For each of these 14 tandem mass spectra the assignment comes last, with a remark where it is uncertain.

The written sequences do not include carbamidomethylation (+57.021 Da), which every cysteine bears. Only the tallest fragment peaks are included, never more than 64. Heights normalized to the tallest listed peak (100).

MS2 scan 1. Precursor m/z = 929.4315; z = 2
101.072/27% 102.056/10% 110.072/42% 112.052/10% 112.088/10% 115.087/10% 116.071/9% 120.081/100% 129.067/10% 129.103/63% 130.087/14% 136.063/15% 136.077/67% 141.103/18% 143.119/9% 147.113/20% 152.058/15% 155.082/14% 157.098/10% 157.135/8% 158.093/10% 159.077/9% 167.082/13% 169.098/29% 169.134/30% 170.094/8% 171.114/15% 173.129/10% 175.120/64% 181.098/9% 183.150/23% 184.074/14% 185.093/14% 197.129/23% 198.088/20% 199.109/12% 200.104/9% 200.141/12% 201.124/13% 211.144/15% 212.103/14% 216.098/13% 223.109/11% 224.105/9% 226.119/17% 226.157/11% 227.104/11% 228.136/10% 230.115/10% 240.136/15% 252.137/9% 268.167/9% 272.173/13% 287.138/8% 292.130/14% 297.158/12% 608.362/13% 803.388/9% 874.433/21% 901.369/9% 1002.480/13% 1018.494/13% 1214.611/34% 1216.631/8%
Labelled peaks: none made
Call: no peptide assigned

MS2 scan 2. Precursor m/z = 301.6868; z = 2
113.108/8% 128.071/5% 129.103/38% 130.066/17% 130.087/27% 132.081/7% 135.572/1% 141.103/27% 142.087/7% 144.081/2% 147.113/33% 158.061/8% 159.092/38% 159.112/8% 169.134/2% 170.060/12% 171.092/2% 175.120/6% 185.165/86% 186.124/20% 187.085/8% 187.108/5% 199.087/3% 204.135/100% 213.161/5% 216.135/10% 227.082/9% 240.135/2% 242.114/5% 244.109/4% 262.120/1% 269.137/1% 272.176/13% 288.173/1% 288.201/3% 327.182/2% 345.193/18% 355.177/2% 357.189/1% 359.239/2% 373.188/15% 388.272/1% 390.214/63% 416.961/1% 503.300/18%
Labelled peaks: none made
Call: unidentified

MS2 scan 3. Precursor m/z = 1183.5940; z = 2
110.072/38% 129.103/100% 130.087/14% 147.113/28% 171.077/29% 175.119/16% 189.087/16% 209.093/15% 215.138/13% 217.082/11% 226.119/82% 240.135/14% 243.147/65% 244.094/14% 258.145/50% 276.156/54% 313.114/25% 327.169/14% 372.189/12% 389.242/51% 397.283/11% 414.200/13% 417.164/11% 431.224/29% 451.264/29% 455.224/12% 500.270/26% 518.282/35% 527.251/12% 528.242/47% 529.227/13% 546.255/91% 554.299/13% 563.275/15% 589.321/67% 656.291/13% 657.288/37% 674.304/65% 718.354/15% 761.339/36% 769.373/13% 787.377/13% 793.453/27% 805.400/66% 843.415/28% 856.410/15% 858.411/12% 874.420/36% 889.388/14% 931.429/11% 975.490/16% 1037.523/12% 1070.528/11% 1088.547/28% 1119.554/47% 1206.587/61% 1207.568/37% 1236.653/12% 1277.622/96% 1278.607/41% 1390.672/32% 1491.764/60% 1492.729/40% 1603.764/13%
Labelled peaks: none made
Call: unknown

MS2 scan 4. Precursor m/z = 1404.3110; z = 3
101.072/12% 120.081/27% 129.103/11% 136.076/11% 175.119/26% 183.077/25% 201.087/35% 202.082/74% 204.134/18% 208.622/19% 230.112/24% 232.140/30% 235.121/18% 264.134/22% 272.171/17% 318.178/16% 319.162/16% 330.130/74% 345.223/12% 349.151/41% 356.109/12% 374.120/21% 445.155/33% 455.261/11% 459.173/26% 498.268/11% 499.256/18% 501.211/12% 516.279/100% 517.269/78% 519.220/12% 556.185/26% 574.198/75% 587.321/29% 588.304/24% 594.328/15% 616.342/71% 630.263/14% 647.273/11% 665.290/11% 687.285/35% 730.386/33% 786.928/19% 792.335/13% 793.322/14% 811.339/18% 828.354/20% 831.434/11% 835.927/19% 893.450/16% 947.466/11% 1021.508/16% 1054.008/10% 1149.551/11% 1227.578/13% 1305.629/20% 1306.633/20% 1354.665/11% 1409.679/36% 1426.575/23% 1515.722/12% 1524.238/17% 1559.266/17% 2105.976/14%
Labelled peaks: none made
Call: not identified

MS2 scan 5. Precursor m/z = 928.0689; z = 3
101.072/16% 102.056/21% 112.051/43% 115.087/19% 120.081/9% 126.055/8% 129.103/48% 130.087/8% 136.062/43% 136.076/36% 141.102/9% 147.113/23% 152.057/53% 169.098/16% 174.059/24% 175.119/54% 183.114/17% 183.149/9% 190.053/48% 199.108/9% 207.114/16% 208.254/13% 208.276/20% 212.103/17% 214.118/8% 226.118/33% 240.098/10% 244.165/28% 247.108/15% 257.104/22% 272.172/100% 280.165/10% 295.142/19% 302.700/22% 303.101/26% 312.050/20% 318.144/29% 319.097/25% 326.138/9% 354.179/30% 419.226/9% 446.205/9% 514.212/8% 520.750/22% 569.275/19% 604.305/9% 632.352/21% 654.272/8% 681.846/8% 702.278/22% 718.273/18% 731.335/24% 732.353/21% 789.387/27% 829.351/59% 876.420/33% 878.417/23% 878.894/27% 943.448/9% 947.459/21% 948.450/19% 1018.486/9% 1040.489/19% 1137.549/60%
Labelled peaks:
ion	m/z
y1	175.12
y7	943.45
y8	1040.49
y8^2+	520.75
y9	1137.55
y9^2+	569.28
y6-NH3	829.35
b3-H2O	318.14
b5-H2O	446.21
a2	207.11
int(GPG)	212.10
int(AGP)	226.12
int(PQQ)	354.18
imm Q	101.07
imm Y	136.08
Call: AYTAGPGMPQQQYT[Phospho]APPPQQHYDR [very low]; AYTAGPGMPQQQY[Phospho]TAPPPQQHYDR [very low]; AYT[Phospho]AGPGMPQQQYTAPPPQQHYDR [very low]
Too few site-determining ions to place the modification firmly.

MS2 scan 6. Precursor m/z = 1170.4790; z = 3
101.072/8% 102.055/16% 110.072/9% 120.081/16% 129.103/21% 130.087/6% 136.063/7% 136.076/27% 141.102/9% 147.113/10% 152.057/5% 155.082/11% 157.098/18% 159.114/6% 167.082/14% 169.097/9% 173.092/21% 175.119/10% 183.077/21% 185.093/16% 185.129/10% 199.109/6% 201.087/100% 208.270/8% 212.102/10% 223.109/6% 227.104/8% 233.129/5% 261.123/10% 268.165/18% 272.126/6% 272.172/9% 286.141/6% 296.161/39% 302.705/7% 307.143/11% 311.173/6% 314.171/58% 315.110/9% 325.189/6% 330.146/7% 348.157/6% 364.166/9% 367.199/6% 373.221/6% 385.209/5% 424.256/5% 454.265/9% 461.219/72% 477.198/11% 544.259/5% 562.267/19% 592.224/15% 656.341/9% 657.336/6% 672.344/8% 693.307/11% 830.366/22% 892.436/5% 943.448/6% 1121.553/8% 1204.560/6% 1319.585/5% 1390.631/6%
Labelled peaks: none made
Call: not identified

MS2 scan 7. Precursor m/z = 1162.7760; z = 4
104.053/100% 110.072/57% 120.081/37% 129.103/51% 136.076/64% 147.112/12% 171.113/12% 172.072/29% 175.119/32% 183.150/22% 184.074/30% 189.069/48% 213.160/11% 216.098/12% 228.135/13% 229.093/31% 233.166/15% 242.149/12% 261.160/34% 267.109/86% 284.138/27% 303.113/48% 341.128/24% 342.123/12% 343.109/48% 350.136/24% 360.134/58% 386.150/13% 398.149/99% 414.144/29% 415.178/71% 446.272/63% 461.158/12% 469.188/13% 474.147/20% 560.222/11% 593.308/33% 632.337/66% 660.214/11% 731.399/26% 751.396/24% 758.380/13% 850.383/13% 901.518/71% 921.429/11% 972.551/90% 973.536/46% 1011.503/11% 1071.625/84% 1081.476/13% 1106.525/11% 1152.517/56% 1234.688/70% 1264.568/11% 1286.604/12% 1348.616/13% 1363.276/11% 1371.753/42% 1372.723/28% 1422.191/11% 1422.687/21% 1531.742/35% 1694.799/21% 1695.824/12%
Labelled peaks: none made
Call: none found

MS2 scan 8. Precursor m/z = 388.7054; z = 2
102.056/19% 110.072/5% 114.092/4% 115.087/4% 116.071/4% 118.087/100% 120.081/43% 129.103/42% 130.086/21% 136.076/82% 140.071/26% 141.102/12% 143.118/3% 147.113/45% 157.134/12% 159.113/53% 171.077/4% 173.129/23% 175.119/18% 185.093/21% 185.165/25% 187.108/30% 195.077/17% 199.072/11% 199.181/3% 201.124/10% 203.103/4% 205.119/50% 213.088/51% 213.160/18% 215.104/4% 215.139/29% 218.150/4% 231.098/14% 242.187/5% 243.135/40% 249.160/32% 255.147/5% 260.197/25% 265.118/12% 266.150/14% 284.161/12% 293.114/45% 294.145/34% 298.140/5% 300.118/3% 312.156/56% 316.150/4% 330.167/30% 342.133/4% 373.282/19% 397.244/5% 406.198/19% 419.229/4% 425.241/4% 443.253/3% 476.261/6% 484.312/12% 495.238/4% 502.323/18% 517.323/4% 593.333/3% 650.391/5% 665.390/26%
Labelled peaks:
ion	m/z
y1	118.09
y2	205.12
b2	231.10
b3	330.17
b4	443.25
y2-H2O	187.11
y3-H2O	316.15
b2-H2O	213.09
b3-H2O	312.16
b4-H2O	425.24
a1	102.06
a2	203.10
Call: ETVLESV [low]; ETVIESV [very low]
Mass alone cannot separate the I and L versions.

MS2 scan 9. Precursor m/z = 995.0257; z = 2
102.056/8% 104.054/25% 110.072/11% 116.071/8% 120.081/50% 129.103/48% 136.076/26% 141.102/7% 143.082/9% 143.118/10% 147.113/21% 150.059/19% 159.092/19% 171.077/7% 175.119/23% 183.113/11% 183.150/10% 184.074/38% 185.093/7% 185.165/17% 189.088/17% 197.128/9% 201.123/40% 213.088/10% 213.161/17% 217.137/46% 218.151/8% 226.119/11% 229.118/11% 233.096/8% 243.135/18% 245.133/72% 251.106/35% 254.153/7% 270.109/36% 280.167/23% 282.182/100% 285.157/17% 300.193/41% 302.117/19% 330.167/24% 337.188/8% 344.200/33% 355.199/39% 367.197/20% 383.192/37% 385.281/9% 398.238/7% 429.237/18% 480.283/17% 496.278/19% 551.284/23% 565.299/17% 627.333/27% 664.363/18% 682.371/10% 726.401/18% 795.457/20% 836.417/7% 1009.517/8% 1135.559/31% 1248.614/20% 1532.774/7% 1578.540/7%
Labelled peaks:
ion	m/z
y1	175.12
y7	836.42
y10	1135.56
y15	1532.77
b2	245.13
b3	344.20
a2	217.14
imm E	102.06
imm M	104.05
imm W	159.09
Call: MLVIGGGIIGLEMASVWSR [very low]

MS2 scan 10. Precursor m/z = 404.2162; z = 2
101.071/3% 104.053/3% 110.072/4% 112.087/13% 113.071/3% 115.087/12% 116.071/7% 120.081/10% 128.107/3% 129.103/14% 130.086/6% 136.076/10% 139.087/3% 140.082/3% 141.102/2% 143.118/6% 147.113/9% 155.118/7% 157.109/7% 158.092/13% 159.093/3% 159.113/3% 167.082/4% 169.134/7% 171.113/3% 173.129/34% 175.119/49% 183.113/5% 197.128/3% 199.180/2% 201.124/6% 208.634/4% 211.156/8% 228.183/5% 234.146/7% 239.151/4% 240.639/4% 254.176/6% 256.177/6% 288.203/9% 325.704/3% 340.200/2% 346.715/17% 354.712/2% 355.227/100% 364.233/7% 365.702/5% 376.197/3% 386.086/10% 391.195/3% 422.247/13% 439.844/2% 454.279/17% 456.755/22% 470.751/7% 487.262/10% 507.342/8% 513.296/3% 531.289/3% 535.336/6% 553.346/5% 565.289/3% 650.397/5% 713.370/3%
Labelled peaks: none made
Call: not identified

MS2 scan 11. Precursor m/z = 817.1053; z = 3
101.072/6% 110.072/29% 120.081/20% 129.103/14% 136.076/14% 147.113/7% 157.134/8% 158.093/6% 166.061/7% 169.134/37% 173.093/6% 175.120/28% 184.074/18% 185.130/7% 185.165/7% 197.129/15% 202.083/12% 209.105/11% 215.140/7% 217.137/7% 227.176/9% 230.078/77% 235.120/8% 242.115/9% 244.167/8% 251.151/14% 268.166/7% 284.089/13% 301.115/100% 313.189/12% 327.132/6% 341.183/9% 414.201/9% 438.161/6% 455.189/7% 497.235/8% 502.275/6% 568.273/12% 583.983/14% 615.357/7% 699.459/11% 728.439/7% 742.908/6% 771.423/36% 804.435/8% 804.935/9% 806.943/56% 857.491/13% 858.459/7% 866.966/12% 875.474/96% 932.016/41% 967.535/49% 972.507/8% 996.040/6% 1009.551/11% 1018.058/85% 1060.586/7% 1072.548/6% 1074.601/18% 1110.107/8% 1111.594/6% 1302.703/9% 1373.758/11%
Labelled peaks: none made
Call: no reliable match

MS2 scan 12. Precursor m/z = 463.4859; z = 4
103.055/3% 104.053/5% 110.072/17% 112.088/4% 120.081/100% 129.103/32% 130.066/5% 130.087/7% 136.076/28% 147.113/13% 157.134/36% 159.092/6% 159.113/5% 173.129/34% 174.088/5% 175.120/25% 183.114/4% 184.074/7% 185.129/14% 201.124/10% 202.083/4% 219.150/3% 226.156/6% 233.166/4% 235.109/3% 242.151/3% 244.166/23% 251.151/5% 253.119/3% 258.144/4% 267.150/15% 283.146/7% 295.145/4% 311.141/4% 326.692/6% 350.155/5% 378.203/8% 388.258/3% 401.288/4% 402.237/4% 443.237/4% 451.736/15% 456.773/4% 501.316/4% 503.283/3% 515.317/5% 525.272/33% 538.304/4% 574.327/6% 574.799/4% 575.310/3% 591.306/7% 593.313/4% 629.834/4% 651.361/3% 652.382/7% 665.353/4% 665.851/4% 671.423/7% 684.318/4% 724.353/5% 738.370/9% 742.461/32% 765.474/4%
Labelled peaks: none made
Call: unassigned

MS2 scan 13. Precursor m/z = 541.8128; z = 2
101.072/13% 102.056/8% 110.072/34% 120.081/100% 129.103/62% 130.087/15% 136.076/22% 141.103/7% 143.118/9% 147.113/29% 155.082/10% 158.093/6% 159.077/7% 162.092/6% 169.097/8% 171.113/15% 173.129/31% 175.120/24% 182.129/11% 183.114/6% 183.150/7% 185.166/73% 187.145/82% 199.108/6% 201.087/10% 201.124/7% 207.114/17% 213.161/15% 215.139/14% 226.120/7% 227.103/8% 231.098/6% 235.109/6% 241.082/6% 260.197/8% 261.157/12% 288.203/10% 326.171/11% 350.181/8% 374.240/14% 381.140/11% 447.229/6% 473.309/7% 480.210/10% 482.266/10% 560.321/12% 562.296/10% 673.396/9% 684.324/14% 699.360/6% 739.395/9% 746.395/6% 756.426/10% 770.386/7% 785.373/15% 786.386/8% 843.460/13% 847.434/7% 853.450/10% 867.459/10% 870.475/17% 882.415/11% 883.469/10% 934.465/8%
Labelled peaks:
ion	m/z
y1	147.11
y2	261.16
y3	374.24
y4	473.31
y7	756.43
y8	870.48
b2	213.16
y1-H2O	129.10
y1-NH3	130.09
y7-NH3	739.40
y8-NH3	853.45
a2	185.17
int(PEV)	326.17
imm E	102.06
Call: VINGPEVLNK [fairly high]

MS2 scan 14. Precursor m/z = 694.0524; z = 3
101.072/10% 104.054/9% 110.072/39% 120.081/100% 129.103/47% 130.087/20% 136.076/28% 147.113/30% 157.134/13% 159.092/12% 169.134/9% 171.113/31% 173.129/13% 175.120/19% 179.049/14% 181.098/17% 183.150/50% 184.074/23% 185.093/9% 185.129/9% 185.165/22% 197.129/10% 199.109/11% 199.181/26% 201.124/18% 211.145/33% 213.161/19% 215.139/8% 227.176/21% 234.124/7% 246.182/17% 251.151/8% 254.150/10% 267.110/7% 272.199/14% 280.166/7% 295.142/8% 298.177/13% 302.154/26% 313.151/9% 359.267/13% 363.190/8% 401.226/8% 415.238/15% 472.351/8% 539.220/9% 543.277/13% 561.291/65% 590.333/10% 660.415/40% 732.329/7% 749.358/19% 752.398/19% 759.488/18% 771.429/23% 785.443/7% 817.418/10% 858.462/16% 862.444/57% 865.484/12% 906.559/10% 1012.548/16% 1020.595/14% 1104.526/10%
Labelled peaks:
ion	m/z
y1	147.11
y2	246.18
y3	359.27
y4	472.35
y6	660.42
y7	759.49
y8	906.56
y9	1020.60
b2	211.15
b5	590.33
b8	862.44
y1-H2O	129.10
y1-NH3	130.09
a2	183.15
int(NPT-H2O)	295.14
int(GML)	302.15
int(NPT)	313.15
int(VGML)	401.23
int(GMLL)	415.24
imm M	104.05
imm H	110.07
imm F	120.08
Call: IPIHETGNPTNFVGMLLVK [fairly high]

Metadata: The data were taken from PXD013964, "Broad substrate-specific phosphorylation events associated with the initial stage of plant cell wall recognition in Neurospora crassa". Organism of origin: Neurospora crassa. Enzyme: trypsin. For these measurements the instrument was Q Exactive.